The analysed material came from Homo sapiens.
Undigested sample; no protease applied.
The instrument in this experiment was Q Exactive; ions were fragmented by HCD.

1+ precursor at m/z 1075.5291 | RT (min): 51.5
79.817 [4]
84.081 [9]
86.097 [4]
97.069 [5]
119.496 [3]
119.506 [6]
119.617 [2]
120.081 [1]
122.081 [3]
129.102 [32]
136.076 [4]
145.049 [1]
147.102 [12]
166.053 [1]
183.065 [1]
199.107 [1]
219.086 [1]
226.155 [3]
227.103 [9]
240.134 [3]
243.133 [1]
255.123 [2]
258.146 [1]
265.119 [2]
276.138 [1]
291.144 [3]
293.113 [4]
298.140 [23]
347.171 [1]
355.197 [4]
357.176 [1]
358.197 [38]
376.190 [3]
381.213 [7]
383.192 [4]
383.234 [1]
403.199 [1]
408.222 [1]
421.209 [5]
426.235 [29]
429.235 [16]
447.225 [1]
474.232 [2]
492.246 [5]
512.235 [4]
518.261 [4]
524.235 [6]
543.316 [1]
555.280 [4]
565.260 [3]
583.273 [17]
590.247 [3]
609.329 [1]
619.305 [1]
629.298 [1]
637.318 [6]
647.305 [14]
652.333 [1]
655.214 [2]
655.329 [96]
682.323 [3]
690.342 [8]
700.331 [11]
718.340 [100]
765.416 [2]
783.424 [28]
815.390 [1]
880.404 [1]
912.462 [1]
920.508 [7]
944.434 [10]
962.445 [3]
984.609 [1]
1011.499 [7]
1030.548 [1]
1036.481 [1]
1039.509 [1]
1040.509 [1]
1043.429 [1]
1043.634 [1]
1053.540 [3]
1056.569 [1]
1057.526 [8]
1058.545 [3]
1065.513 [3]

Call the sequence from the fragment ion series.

Neutral precursor mass: 1074.522 Da, from m/z 1075.5291 at charge 1+.

y ions in order from the C-terminus, measured from water plus a proton (19.018):
y ion 358.197: +339.179 = a stretch that the mass alone does not identify
y ion 429.235: +71.038 = A
y ion 655.329: +226.094 = a gap, perhaps E + P
y ion 783.424: +128.095 = K
y ion 912.462: +129.038 = E
What remains between the final y ion and the whole peptide (MH+)? 163.07 = Y

From the N-terminus, the b series, with one proton (1.007) as its origin:
b2 293.113: +292.106 = a gap, perhaps E + Y
b3 421.209: +128.096 = K
b4 518.261: +97.052 = P
b5 647.305: +129.044 = E
b6 718.340: +71.035 = A
b7 815.390: +97.050 = P
b8 944.434: +129.044 = E
Difference between MH+ less water and the last b ion: 113.08 = L/I

The matching sequence is YEKPEAPEL, which has a calculated mass of 1074.523 Da. Caveat: nothing in these steps tells L from I.

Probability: 99%
Annotation:
358.197	y3 +PEL
429.235	y4 +A
655.329	y6 +PE
783.424	y7 +K
912.462	y8 +E
293.113	b2 +YE
421.209	b3 +K
518.261	b4 +P
647.305	b5 +E
718.340	b6 +A
815.390	b7 +P
944.434	b8 +E
243.133	y2-H2O
637.318	y6-H2O
765.416	y7-H2O
629.298	b5-H2O
700.331	b6-H2O
265.119	a2
619.305	a5
690.342	a6
1057.526	precursor-H2O
199.107	PE-CO internal
226.155	KP internal
227.103	PE internal
240.134	EK-H2O internal
258.146	EK internal
298.140	PEA internal
355.197	EKP internal
426.235	KPEA internal
524.235	PEAPE internal
84.081	Imm-K-NH3
86.097	Imm-L/I
136.076	Imm-Y